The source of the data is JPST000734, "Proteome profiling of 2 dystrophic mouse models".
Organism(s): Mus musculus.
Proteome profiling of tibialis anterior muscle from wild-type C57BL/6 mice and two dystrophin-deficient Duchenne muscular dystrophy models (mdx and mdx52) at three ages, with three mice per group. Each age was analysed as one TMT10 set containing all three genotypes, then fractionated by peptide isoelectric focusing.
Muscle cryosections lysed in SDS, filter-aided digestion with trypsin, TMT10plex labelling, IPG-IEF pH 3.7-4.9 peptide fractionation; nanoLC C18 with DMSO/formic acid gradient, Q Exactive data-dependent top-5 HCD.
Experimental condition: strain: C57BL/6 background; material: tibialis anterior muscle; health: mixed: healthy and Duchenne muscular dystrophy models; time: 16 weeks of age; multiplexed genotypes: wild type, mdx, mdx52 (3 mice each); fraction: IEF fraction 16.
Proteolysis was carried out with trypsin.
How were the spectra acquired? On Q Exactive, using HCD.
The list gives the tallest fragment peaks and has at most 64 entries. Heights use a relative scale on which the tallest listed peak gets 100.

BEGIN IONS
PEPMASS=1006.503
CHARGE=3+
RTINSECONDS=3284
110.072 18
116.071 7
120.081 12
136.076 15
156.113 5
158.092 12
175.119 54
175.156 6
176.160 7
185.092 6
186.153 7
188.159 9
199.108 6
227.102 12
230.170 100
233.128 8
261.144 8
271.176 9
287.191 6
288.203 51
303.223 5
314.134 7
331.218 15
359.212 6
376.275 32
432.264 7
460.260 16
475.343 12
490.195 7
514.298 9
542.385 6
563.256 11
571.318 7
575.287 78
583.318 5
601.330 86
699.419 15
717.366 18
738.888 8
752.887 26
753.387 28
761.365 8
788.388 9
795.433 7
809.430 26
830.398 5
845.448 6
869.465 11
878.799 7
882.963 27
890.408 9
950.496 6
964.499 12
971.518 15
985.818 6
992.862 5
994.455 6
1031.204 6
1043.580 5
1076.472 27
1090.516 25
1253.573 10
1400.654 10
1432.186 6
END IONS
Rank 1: (tmt)-TEDWEADK(tmt)ALFYPYNDSPELR (near certain)
Modified residues: a TMT 6/10/11-plex tag on the N-terminus and a TMT 6/10/11-plex tag on K8
Monoisotopic mass: 3016.4860 Da
Explained intensity: 75%
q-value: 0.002
Termini: one end was not made by the enzyme
Matched peaks:
* 230.17 = intact tag
* 601.33 = y5
* 575.29 = b3
* 175.12 = y1
* 288.20 = y2
* 753.39 = b9 2+ M+1
* 1076.47 = b7
* 882.96 = b11 2+
* 752.89 = b9 2+
* 809.43 = b10 2+
* 1090.52 = y9
* 717.37 = b8 2+
* 460.26 = b2
* 971.52 = y14 2+
* 136.08 = Y immonium
* 331.22 = b1
* 120.08 = F immonium
* 158.09 = y1-NH3
* 964.50 = b12 2+
* 227.10 = PE internal
* 1253.57 = y10
* 1400.65 = y11
* 514.30 = y4
* 890.41 = b5
* 271.18 = y2-NH3
* 761.37 = b4
* 432.26 = a2
* 490.20 = PYND internal
* 314.13 = SPE internal
* 542.39 = K(tmt)AL internal
* 199.11 = PE-CO internal
* 185.09 = SP internal
* 830.40 = y7
* 303.22 = a1
* 583.32 = y5-H2O